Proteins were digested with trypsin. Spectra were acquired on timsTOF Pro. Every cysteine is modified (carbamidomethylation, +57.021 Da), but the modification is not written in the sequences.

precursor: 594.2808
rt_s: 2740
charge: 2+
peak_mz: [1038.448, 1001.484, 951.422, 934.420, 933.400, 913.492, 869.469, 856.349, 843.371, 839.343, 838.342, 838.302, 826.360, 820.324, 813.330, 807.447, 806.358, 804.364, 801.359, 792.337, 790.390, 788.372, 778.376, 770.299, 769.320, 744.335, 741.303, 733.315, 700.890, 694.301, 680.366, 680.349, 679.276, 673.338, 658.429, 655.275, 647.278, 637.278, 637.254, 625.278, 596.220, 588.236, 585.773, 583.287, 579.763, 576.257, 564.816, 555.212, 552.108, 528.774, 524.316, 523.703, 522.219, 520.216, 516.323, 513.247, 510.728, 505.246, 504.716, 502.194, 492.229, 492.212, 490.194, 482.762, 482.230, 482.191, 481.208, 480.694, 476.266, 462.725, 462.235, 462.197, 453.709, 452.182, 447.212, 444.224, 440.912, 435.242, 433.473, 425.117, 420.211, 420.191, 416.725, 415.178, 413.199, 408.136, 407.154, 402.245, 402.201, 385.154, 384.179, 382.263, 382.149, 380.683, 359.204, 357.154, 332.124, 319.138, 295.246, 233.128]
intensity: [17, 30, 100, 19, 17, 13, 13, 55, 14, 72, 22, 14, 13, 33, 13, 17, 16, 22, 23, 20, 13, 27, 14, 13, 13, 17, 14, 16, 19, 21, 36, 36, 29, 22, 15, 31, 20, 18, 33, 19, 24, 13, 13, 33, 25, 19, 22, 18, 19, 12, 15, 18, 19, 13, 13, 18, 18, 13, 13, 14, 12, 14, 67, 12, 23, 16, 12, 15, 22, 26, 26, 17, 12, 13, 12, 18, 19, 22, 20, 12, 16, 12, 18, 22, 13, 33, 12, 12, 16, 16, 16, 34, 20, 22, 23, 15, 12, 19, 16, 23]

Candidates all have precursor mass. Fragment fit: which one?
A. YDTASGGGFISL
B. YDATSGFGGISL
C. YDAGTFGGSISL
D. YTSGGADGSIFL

C, i.e. YDAGTFGGSISL. b and y ions matched in the spectrum: 1 for A, 1 for B, 6 for C and 0 for D.

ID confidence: very strong, 99%
Peak identities: 951.422 [b10-H2O] | 490.194 [b5-H2O] | 856.349 [b9] | 680.366 [y7] | 637.254 [b6-H2O] | 655.275 [b6] | 838.342 [b9-H2O] | 476.266 [y5] | 1038.448 [b11-H2O] | 585.773 [parent-NH3++] | 769.320 [b8] | 407.154 [b4] | 332.124 [b3-H2O]